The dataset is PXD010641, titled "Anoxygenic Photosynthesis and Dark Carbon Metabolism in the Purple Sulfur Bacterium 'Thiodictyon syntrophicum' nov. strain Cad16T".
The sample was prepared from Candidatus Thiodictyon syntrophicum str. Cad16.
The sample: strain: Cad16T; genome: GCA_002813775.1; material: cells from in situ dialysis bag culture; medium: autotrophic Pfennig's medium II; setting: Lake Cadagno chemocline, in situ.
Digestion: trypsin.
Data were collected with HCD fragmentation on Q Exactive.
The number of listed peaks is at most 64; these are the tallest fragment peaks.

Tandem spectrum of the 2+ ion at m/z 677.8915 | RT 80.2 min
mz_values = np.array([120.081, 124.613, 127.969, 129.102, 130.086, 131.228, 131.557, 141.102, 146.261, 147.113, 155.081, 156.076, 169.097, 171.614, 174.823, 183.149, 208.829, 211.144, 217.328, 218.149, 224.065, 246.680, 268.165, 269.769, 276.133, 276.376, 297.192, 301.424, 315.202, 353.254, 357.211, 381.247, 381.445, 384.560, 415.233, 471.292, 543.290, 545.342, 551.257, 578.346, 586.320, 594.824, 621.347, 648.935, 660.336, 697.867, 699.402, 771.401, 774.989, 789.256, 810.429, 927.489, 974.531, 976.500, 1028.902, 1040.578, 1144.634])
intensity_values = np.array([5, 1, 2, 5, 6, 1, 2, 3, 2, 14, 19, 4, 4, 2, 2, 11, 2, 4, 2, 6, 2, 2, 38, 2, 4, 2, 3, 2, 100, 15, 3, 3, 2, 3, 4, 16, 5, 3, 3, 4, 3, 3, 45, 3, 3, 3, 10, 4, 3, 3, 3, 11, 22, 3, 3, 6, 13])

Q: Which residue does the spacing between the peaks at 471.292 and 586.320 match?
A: A residue mass of 115.027, that of aspartate (D), matches the observed gap of 115.028.

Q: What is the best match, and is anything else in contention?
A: LPGLFQLDGVPAK - firm

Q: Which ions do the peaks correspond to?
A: y1 +K = 147.11 | y2 +A = 218.15 | y3 +P = 315.20 | y5 +GV = 471.29 | y6 +D = 586.32 | y7 +L = 699.40 | y9 +FQ = 974.53 | y11 +GL = 1144.63 | y12^2 +P = 621.35 | b2 +LP = 211.14 | b3 +G = 268.17 | b4 +L = 381.25 | b10 = 1040.58 | y1-H2O = 129.10 | y1-NH3 = 130.09 | y3-H2O = 297.19 | y8-NH3 = 810.43 | a2 = 183.15 | a4 = 353.25 | int(PA-CO) = 141.10 | int(PG) = 155.08 | int(PA) = 169.10 | int(FQ) = 276.13 | int(PGLF) = 415.23 | int(PGLFQ) = 543.29 | imm(F) = 120.08